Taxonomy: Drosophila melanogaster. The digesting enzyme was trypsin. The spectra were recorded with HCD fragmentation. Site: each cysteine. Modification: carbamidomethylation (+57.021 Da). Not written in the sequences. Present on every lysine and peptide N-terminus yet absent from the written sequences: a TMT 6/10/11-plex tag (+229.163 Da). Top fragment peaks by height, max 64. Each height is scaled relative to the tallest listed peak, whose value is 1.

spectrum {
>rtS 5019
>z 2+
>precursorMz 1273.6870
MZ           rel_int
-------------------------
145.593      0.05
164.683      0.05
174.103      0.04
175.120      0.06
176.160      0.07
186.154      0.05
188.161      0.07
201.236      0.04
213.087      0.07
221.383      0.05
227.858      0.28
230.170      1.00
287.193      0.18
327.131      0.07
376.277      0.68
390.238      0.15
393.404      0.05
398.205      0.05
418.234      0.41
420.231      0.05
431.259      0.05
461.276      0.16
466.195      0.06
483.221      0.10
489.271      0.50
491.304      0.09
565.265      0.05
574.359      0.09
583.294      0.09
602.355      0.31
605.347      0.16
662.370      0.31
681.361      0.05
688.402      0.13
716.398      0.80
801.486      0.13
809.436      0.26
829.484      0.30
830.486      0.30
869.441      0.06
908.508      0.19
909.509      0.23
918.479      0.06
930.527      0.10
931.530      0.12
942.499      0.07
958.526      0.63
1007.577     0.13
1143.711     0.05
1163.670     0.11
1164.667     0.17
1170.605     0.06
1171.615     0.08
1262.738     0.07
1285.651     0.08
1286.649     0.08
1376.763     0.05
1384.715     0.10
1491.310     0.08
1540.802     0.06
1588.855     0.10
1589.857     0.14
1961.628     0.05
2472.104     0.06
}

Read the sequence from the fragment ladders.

With m/z 1273.6870 and charge 2+, the precursor has a neutral mass of 2545.359 Da.

y series, read from the C-terminus, starting from water plus a proton (19.018):
y1 376.277: +357.259 = K(+229.16)
y2 491.304: +115.027 = D
y3 605.347: +114.043 = N
y4 662.370: +57.023 = G
y5 809.436: +147.066 = F
y6 908.508: +99.072 = V
y7 1007.577: +99.069 = V
y(n) 1163.670: +156.093 = perhaps R, or G + V (order unknown)
y(n) 1262.738: +99.068 = V
y(n) 1588.855: +326.117 = possibly Y + Y
Last y -> MH+ (whole peptide): 957.51 = unidentified residues

b ions read from the N-terminal end; the starting point is a proton (1.007):
b1 287.193: +286.186 = G with the terminal +229.16
b2 418.234: +131.041 = M
b3 489.271: +71.037 = A
b4 602.355: +113.084 = L/I
b5 716.398: +114.043 = N
b6 829.484: +113.086 = L/I
b7 958.526: +129.042 = E
b9 1170.605: +212.079 = perhaps D + P (order unknown)

Across the two ladders, b 1170.605 to the complement of y 1262.738: 114.03 = N

The steps fix GMALNLE(212.079 Da)NV(156.093 Da)VVFGNDK, where a mass stands for residues that they leave open. Any L could be I.

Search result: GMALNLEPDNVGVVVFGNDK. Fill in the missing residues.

212.079: PD, 212.080 by calculation
156.093: GV, 156.090 by calculation
The whole peptide comes to 2545.362 Da, against 2545.359 measured.

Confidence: 99%
Interpreted peaks:
- 213.087: PD internal
- 230.170: tag ion
- 287.193: b1
- 327.131: PDN internal
- 376.277: y1
- 390.238: a2
- 418.234: b2
- 461.276: a3
- 483.221: PDNVG internal
- 489.271: b3
- 491.304: y2
- 574.359: a4
- 602.355: b4
- 605.347: y3
- 662.370: y4
- 688.402: a5
- 716.398: b5
- 801.486: a6
- 809.436: y5
- 829.484: b6
- 830.486: b6 M+1
- 908.508: y6
- 930.527: a7
- 958.526: b7
- 1007.577: y7
- 1163.670: y9
- 1170.605: b9
- 1171.615: b9 M+1
- 1262.738: y10
- 1588.855: y13
- 1589.857: y13 M+1